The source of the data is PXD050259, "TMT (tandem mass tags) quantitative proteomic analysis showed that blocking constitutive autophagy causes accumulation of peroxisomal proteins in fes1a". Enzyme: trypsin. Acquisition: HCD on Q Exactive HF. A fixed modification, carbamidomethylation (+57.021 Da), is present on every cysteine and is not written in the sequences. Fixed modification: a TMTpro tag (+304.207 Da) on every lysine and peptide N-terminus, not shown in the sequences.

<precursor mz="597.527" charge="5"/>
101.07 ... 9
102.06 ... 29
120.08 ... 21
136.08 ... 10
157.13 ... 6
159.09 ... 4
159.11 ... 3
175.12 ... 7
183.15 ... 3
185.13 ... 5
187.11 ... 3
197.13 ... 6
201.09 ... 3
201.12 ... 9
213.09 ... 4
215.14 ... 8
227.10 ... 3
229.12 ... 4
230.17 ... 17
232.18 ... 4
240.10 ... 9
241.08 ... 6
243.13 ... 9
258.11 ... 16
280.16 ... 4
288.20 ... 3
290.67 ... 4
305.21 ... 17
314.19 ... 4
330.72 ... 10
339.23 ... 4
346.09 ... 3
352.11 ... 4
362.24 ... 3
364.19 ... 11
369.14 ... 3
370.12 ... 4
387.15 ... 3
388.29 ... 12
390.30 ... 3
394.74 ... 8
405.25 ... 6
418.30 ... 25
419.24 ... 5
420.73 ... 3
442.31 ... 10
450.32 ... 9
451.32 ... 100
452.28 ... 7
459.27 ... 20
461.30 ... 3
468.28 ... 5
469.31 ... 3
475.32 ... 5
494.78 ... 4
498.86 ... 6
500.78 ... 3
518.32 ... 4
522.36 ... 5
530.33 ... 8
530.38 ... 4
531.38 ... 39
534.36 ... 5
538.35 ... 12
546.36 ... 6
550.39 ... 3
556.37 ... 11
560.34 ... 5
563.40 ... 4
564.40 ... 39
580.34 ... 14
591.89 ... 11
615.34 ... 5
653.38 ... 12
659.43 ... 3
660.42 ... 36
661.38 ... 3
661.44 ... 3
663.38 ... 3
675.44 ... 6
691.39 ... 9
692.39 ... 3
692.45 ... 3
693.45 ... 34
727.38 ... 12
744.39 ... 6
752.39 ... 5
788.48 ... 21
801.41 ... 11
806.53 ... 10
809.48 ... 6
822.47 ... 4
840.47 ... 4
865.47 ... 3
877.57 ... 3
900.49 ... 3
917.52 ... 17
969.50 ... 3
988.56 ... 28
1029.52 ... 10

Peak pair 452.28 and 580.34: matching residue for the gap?
The residue mass of glutamine (Q) is 128.06, which matches the gap of 128.06.

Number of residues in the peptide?
18 residues long.

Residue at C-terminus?
Lysine, K.

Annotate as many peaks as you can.
451.32 (y1+ +K) | 442.31 (y2++ +K) | 498.86 (y3++ +L) | 556.37 (y4++ +D) | 591.89 (y5++ +A) | 452.28 (b1+ +F) | 580.34 (b2+ +Q) | 727.38 (b3+ +M(+15.99)) | 840.47 (b4+ +L) | 969.50 (b5+ +E) | 663.38 (b3-CH4SO+) | 346.09 (DDD internal) | 101.07 (Imm-Q) | 102.06 (Imm-E) | 120.08 (Imm-F) | 305.21 (tag ion)

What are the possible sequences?
FQM(+15.99)LETSSVDDDLADLKK
Assignment confidence: 0.99

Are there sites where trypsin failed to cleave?
It contains 1, located after K17.